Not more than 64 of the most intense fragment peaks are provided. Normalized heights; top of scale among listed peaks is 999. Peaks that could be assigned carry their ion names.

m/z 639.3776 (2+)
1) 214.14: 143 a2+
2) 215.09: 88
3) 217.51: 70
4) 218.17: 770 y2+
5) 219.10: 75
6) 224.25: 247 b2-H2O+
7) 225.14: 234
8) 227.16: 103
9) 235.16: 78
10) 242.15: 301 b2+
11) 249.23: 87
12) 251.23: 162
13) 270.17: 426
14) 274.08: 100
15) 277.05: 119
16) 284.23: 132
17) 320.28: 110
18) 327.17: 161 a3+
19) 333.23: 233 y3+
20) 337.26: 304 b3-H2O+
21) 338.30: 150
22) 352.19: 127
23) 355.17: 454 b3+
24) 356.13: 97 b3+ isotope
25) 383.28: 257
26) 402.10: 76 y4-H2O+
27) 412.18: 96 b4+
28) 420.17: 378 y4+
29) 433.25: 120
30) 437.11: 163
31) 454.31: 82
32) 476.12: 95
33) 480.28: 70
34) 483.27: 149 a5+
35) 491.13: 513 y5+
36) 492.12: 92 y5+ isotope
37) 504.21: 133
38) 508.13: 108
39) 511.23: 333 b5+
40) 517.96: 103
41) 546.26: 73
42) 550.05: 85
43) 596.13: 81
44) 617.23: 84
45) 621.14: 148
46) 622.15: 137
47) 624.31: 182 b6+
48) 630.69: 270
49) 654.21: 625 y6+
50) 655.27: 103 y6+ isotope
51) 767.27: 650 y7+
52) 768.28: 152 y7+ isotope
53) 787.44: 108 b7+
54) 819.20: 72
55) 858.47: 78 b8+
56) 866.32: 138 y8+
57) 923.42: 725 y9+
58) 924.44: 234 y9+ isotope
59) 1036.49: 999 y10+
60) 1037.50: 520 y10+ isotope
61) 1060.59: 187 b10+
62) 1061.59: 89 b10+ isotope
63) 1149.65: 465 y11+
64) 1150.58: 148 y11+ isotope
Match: KLLGVIYASDAK [99%]
Modifications: none | Elemental formula: C59H100N14O17 | Monoisotopic mass: 1276.7391 Da | Bonds covered: 10 of 11 | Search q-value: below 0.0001 | Protein: Glycine betaine transport ATP-binding protein OpuAA (opuAA, P46920) | Residues whose order the peaks leave open: A11-K12

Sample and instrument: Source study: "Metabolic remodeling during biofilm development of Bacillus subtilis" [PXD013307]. Taxon: Bacillus subtilis subsp. subtilis NCIB 3610 = ATCC 6051 = DSM 10. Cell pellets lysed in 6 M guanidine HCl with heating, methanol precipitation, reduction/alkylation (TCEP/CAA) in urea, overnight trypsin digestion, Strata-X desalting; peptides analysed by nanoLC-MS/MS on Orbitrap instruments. Sample conditions: strain: NCIB 3610; material: pellicle biofilm cells; time: 32 h. The digest was prepared with trypsin. Which fragmentation method? HCD. Low-resolution MS/MS; allow 0.5 m/z on fragment masses.